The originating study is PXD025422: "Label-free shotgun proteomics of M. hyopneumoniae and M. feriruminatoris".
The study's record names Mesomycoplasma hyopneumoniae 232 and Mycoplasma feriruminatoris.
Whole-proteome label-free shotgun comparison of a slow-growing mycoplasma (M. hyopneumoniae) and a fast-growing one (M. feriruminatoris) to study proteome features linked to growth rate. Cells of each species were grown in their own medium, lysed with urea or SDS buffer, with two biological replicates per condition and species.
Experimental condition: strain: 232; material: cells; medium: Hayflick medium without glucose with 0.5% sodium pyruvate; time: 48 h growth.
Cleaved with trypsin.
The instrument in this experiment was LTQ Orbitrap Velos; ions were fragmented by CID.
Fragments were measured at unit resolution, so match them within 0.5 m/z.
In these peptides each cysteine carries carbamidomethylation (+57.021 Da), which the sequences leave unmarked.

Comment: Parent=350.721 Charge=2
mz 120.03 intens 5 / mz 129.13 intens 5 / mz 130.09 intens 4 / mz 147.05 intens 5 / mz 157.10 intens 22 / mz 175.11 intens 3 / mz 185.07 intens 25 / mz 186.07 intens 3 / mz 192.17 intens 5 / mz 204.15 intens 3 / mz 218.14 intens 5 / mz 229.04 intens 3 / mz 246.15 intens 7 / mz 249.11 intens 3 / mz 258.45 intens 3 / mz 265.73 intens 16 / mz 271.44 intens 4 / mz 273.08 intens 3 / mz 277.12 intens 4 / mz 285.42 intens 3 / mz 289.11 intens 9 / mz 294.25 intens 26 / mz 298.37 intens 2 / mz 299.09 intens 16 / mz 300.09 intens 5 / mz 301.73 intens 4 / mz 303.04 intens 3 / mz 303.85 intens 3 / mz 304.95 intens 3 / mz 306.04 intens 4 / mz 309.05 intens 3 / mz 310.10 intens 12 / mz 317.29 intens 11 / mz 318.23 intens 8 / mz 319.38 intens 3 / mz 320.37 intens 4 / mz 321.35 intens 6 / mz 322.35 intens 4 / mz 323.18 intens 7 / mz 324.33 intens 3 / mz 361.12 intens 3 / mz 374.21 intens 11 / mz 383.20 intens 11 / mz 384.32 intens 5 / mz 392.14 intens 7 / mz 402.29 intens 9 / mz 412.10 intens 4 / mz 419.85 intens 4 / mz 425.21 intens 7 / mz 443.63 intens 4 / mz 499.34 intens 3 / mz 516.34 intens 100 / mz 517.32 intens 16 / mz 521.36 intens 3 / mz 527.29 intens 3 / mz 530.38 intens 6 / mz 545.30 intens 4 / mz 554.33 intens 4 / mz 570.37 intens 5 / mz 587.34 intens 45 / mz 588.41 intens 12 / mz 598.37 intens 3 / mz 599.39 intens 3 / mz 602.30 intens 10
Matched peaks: {"y1+": 147.05, "a2+": 157.10, "b2+": 185.07, "y2+": 218.14, "y3+": 289.11, "y6++": 294.25, "b3+": 299.09, "y4+": 402.29, "y5+": 516.34, "y5+ isotope": 517.32, "b6+": 554.33, "y6+": 587.34, "y6+ isotope": 588.41}
Best candidate: LANLAAK 50%; alternatively IANLAAK 50%
I/L variants: identical fragment masses.